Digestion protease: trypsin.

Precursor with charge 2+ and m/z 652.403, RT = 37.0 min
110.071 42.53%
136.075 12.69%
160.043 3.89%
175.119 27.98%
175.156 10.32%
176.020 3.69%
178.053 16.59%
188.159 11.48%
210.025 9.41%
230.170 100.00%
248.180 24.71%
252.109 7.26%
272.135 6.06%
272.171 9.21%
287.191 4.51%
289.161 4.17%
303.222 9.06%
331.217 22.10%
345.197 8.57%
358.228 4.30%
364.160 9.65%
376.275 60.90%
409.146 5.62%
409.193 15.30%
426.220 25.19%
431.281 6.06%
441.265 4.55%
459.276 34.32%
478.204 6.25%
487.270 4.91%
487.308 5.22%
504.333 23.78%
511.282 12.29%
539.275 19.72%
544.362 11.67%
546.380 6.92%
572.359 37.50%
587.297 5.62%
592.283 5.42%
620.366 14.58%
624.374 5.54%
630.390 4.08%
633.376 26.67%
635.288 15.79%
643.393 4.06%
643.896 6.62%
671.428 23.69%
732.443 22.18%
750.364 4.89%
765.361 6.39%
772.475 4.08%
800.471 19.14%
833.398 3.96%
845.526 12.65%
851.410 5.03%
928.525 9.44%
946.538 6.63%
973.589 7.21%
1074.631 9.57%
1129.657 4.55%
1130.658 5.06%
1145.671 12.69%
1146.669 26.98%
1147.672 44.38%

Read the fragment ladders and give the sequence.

The neutral mass is 1302.791 Da for the 2+ precursor at m/z 652.403.

y series from the C-terminal end, starting value H2O + H+ (19.018):
y1 376.275: +357.257 = K(+229.16)
y2 504.333: +128.058 = Q
y3 633.376: +129.043 = E
y4 732.443: +99.067 = V
y5 845.526: +113.083 = L/I
y6 973.589: +128.063 = Q
From the last y ion up to MH+: 330.21 = T with the terminal +229.16

The b ladder begins at 1.007 (a proton) and is read from the N-terminus:
b1 331.217: +330.210 = T with the terminal +229.16
b2 459.276: +128.059 = Q
b3 572.359: +113.083 = L/I
b4 671.428: +99.069 = V
b5 800.471: +129.043 = E
b6 928.525: +128.054 = Q
Gap from the last b ion to MH+ - H2O: 357.26 = K(+229.16)

The sequence assigned to this spectrum is [TMT6plex]-TQLVEQK[TMT6plex], and its computed mass is 1302.791 Da. The ladders do not distinguish L from I.

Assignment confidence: 0.99
Explained peaks:
m/z 230.170: cleaved tag
m/z 303.222: a1
m/z 331.217: b1
m/z 376.275: y1
m/z 431.281: a2
m/z 441.265: b2-H2O
m/z 459.276: b2
m/z 487.308: y2-NH3
m/z 504.333: y2
m/z 544.362: a3
m/z 572.359: b3
m/z 633.376: y3
m/z 643.393: precursor-H2O++
m/z 671.428: b4
m/z 732.443: y4
m/z 772.475: a5
m/z 800.471: b5
m/z 845.526: y5
m/z 928.525: b6
m/z 973.589: y6